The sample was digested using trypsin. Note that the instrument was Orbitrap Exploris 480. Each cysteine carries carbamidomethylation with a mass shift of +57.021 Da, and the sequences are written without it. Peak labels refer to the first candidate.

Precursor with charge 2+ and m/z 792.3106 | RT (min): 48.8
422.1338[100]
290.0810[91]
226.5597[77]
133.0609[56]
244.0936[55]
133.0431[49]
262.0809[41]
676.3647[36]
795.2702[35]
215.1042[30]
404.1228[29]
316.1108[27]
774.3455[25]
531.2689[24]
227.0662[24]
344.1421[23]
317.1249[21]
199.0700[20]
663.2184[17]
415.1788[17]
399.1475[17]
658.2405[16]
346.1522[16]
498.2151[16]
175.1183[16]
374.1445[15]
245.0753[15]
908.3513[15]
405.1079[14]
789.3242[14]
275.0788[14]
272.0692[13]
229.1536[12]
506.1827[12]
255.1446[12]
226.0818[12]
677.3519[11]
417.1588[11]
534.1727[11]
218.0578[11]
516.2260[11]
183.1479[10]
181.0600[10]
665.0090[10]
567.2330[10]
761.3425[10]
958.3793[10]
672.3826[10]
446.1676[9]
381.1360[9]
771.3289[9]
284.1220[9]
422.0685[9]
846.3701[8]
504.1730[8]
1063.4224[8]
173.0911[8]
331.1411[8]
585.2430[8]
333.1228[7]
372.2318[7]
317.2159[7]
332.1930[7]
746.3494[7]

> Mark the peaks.
133.0609 y1 +N; 422.1338 y3 +CE; 795.2702 y7; 908.3513 y8 +I; 215.1042 b2 +VD; 344.1421 b3 +E; 415.1788 b4 +A; 516.2260 b5 +T; 846.3701 b8 +CIG; 1063.4224 b10 +CG; 244.0936 y2-H2O; 245.0753 y2-NH3; 404.1228 y3-H2O; 405.1079 y3-NH3; 504.1730 y4-NH3; 498.2151 b5-H2O; 658.2405 b6-H2O; 771.3289 b7-H2O; 275.0788 int(GCG); 316.1108 int(DEA); 317.1249 int(CGV); 331.1411 int(CIG); 333.1228 int(ATC); 417.1588 int(DEAT); 446.1676 int(GVCE); 133.0431 immonium C(cam)

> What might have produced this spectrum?
VDEATCIGCGVCEN
Est. probability: 99%
Runners-up: -

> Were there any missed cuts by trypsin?
None present.